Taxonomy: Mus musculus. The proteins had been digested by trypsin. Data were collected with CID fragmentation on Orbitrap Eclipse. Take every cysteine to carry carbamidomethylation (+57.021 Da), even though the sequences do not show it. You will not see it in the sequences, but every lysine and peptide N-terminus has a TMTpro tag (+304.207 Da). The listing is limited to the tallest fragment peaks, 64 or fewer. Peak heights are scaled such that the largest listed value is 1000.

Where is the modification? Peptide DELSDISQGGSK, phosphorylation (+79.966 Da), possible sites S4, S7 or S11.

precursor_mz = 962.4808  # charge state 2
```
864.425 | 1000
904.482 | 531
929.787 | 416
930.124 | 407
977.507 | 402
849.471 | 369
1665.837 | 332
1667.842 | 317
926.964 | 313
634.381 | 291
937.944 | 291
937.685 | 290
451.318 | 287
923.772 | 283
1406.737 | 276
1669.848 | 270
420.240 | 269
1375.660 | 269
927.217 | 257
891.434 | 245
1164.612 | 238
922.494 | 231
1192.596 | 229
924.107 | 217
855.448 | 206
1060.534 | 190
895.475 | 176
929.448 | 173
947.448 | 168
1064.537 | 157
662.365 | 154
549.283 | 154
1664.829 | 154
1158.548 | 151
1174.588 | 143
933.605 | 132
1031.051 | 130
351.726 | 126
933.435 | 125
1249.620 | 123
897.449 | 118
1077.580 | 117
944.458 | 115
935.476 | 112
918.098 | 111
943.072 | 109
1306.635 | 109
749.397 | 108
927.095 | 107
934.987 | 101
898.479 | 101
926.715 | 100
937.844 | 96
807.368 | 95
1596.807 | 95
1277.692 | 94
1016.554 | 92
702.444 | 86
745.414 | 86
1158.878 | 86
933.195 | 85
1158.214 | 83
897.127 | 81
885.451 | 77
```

The assignment to S11 agrees with b7 at 1064.537, b8 at 1192.596 and b9 at 1249.620, while the assignment to S7 does not. A modification at S11 accounts for b5 at 864.425, b6 at 977.507 and b8 at 1192.596, whereas one at S4 does not. The modification is on S11: DELSDISQGGS(ph)K.

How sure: confident
Ion assignments: 420.24 is b1, 451.32 is y1, 549.28 is b2, 662.37 is b3, 749.40 is b4, 849.47 is y6-H3PO4, 864.43 is b5, 947.45 is y6, 977.51 is b6, 1060.53 is y7, 1064.54 is b7, 1077.58 is y8-H3PO4, 1164.61 is y9-H3PO4, 1174.59 is b8-H2O, 1192.60 is b8, 1249.62 is b9, 1277.69 is y10-H3PO4, 1306.64 is b10, 1406.74 is y11-H3PO4